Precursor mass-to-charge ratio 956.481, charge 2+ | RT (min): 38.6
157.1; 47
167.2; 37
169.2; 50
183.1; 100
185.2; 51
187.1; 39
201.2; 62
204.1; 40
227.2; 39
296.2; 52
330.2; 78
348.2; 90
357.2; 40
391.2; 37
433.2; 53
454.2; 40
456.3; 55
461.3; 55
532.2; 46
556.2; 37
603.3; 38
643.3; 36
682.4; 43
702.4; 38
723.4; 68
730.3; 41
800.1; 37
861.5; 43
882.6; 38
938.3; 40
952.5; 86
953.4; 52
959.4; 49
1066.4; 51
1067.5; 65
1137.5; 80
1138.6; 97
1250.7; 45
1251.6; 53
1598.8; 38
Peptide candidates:
1. VTLPSYLAN(deam)GGDGFQMIK [highly likely]
Modified residues: deamidation on N9; Formula: C86H134N20O27S; Organism: Mus musculus; Observed mass: 1910.947 Da
Assignments:
157.1; 47 "n/a"
167.2; 37 "n/a"
169.2; 50 "n/a"
183.1; 100 "b2-H2O"
185.2; 51 "n/a"
187.1; 39 "n/a"
201.2; 62 "b2"
204.1; 40 "n/a"
227.2; 39 "n/a"
296.2; 52 "b3-H2O"
330.2; 78 "n/a"
348.2; 90 "n/a"
357.2; 40 "n/a"
391.2; 37 "y3"
433.2; 53 "n/a"
454.2; 40 "n/a"
456.3; 55 "n/a"
461.3; 55 "n/a"
532.2; 46 "n/a"
556.2; 37 "n/a"
603.3; 38 "n/a"
643.3; 36 "n/a"
682.4; 43 "n/a"
702.4; 38 "n/a"
723.4; 68 "y6"
730.3; 41 "n/a"
800.1; 37 "y15++"
861.5; 43 "n/a"
882.6; 38 "n/a"
938.3; 40 "n/a"
952.5; 86 "y9"
953.4; 52 "y9 isotope"
959.4; 49 "n/a"
1066.4; 51 "n/a"
1067.5; 65 "y10"
1137.5; 80 "n/a"
1138.6; 97 "y11"
1250.7; 45 "n/a"
1251.6; 53 "y12"
1598.8; 38 "y15"

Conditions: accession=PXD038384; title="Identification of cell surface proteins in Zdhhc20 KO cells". The sample was taken from Mus musculus. Conditions of this sample: material: pancreatic cancer cells; genotype: wild type (parental); extract: cell surface biotinylation enrichment. Proteins were digested with trypsin. Note that the data were acquired on Orbitrap Fusion Lumos with HCD fragmentation. Expect fragment mass errors of up to 0.5 m/z.